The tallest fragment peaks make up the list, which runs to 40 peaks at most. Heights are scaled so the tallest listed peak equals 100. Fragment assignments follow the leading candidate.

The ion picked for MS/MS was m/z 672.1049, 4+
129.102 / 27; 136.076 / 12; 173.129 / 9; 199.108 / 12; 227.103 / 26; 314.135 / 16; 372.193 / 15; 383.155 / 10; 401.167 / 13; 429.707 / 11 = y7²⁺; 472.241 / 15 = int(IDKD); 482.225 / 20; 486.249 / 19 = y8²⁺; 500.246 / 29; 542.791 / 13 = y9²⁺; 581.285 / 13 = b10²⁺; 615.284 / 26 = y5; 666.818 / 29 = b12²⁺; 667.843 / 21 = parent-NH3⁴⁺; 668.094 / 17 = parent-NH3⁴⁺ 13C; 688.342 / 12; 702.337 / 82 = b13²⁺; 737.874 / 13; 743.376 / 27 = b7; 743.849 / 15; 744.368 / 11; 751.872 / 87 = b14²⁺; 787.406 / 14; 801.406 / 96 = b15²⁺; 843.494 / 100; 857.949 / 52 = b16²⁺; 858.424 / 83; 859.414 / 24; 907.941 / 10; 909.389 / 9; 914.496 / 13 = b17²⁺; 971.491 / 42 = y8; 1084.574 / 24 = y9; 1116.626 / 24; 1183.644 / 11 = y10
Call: RDDGSVLRFDGNAVVIIDKDNNPR
Certainty: 90%
Precursor mass error: +10.2 ppm | Matched intensity: 54% | Bond coverage: 9 of 23 | From protein: Large ribosomal subunit protein uL14 (rplN, B2UMS9) | Taxon: Akkermansia muciniphila | Neutral mass: 2684.390 Da

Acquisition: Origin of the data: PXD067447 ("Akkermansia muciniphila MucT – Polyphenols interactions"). This sample is of Akkermansia muciniphila ATCC BAA-835 origin. Recorded for this sample: strain: MucT (ATCC BAA-835); material: cells; medium: basal medium; treatment: vehicle control; time: 12 h. The peptides result from digestion with trypsin. Recorded with HCD fragmentation (instrument: Orbitrap Exploris 480).